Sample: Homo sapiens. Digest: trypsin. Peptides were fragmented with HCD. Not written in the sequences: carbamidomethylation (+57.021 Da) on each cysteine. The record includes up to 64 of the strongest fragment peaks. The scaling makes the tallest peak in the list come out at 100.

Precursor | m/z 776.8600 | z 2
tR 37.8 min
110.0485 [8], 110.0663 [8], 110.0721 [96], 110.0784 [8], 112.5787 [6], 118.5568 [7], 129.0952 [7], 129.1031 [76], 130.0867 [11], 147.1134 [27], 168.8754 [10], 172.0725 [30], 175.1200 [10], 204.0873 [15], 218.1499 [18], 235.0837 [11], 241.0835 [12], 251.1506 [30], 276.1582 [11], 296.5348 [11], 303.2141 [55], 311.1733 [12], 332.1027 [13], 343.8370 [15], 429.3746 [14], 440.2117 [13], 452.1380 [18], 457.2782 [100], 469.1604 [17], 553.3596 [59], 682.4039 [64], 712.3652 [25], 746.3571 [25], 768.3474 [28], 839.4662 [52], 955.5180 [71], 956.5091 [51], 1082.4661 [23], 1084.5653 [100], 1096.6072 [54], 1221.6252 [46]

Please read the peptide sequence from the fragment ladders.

Taking the precursor at m/z 776.8600 with its charge of 2+, we get a neutral mass of 1551.705 Da.

The y-ion series, read from the C-terminus, with a start of 19.018 (water plus a proton):
y1 147.1134: +128.0956 = K
y2 303.2141: +156.1007 = R
y4 553.3596: +250.1455 = possibly H + L/I (order not shown)
y5 682.4039: +129.0443 = E
y7 955.5180: +273.1141 = possibly C(+57.02) + L/I, or S + W (order not shown)
y8 1084.5653: +129.0473 = E
y9 1221.6252: +137.0599 = H
From the last y ion to the whole peptide (MH+): 331.09 = a gap, not read here

Start at 1.007 (a proton) and follow the b series from the N-terminus:
b ion 172.0725: +171.0652 = possibly G + N (order not shown)
b ion 332.1027: +160.0302 = C(+57.02)
b ion 469.1604: +137.0577 = H

These singly charged ions give only part of the sequence: (171.0652 Da)CHE(273.1141 Da)E(250.1455 Da)RK.

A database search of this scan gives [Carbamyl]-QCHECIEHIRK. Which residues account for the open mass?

171.0652 Da is [Carbamyl]-Q, whose residues add up to 171.064.
273.1141 Da is C[Carbamidomethyl]I, whose residues add up to 273.115.
250.1455 Da is HI, whose residues add up to 250.143.
Its calculated mass is 1551.703 Da, and the precursor gives 1551.705.

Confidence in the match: 0.99
Matched peaks: y8 = 1084.57, imm H = 110.07, y1-18 = 129.10, y7 = 955.52, y5 = 682.40, y4 = 553.36, y2 = 303.21, y9 = 1221.63, int HI = 251.15, b1 = 172.07, precursor-17^2 = 768.35, y1 = 147.11, b3-17 = 452.14, b3 = 469.16, b2 = 332.10, y1-17 = 130.09